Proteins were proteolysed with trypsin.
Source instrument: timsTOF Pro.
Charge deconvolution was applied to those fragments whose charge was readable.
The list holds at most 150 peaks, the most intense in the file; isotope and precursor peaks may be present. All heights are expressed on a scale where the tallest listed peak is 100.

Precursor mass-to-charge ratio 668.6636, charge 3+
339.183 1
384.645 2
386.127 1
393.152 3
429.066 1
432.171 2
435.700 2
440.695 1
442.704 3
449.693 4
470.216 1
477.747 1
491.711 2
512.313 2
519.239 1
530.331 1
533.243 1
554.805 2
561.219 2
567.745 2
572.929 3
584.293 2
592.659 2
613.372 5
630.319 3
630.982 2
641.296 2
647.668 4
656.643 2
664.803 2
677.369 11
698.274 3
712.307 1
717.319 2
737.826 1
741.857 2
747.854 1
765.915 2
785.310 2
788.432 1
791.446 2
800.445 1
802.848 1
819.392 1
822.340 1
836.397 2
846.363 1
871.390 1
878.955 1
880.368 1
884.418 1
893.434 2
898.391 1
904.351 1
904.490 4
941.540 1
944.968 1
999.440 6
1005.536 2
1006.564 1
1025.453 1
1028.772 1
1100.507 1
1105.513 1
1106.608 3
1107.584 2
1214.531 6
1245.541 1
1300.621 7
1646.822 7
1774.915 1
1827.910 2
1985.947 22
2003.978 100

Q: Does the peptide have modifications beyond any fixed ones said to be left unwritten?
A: Modified: yes (deamidation on N1, deamidation on N2 and oxidation on M13).

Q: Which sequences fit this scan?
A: N(+0.98)N(+0.98)KDSHSLTTNIM(+15.99)EILR (very strong, 98%)

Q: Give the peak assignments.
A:
y5++	339.183
b7-NH3++	384.645
b7++	393.152
b8-H2O++	440.695
b8++	449.693
b9-NH3++	491.711
y4-H2O	512.313
y4	530.331
b5	561.219
y5-CH4SO	613.372
y16+++	630.319
y5	677.369
b6	698.274
b13++	737.826
y13++	765.915
b7	785.310
y15-NH3++	878.955
b8-H2O	880.368
b8	898.391
y7	904.490
y8-CH4SO	941.540
y16++	944.968
b9	999.440
y8	1005.536
b10	1100.507
y9	1106.608
b11	1214.531
precursor	2003.978